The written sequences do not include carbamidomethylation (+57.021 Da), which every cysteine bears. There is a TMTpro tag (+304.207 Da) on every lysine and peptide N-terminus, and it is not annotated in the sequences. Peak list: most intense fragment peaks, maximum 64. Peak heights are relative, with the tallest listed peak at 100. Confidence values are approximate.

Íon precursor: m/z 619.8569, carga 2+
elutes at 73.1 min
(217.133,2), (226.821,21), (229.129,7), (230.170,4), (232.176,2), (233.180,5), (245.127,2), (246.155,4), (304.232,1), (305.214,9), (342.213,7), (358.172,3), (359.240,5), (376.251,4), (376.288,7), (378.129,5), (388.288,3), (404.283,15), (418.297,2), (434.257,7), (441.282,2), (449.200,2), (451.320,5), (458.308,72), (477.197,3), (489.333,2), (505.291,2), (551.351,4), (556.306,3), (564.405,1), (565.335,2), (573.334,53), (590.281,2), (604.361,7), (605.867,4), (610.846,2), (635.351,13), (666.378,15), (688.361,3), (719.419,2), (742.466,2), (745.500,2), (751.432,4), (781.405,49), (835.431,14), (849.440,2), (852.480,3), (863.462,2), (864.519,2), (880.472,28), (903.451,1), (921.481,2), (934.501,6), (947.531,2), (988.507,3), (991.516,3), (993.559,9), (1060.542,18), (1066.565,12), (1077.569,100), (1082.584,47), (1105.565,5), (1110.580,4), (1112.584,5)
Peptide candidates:
- VFDDVLAR	0.65
- VFDDVIAR	0.35
I/L variants: identical fragment masses.
Interpreted peaks for the leading candidate:
(217.133,2) (?), (226.821,21) (?), (229.129,7) (y2-NH3), (230.170,4) (?), (232.176,2) (?), (233.180,5) (?), (245.127,2) (?), (246.155,4) (y2), (304.232,1) (?), (305.214,9) (whole tag), (342.213,7) (y3-NH3), (358.172,3) (?), (359.240,5) (y3), (376.251,4) (?), (376.288,7) (a1), (378.129,5) (FDD internal), (388.288,3) (?), (404.283,15) (b1), (418.297,2) (?), (434.257,7) (?), (441.282,2) (y4-NH3), (449.200,2) (?), (451.320,5) (?), (458.308,72) (y4), (477.197,3) (FDDV internal), (489.333,2) (?), (505.291,2) (?), (551.351,4) (b2), (556.306,3) (y5-NH3), (564.405,1) (?), (565.335,2) (?), (573.334,53) (y5), (590.281,2) (?), (604.361,7) (?), (605.867,4) (?), (610.846,2) (parent-H2O^2), (635.351,13) (?), (666.378,15) (b3), (688.361,3) (y6), (719.419,2) (?), (742.466,2) (?), (745.500,2) (?), (751.432,4) (?), (781.405,49) (b4), (835.431,14) (y7), (849.440,2) (?), (852.480,3) (a5), (863.462,2) (?), (864.519,2) (?), (880.472,28) (b5), (903.451,1) (?), (921.481,2) (?), (934.501,6) (?), (947.531,2) (?), (988.507,3) (?), (991.516,3) (?), (993.559,9) (b6), (1060.542,18) (?), (1066.565,12) (?), (1077.569,100) (?), (1082.584,47) (?), (1105.565,5) (?), (1110.580,4) (?), (1112.584,5) (?)
Further peaks fit a co-eluting peptide: ALDFIAER (2+, m/z 619.86): b2 489.333, b3 604.361, y5 635.351, b4 751.432, y7 863.462, b5 864.519

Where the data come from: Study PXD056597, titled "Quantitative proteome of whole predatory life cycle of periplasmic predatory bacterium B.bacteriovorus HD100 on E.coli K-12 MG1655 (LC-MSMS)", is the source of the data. The sample under study is from Bdellovibrio bacteriovorus HD100. The sample: strain: HD100 and K-12 MG1655; material: cell pellet; genotype: wild type; medium: Ca/HEPES buffer. The enzyme used for digestion was trypsin. Mass spectrometer: Orbitrap Fusion Lumos.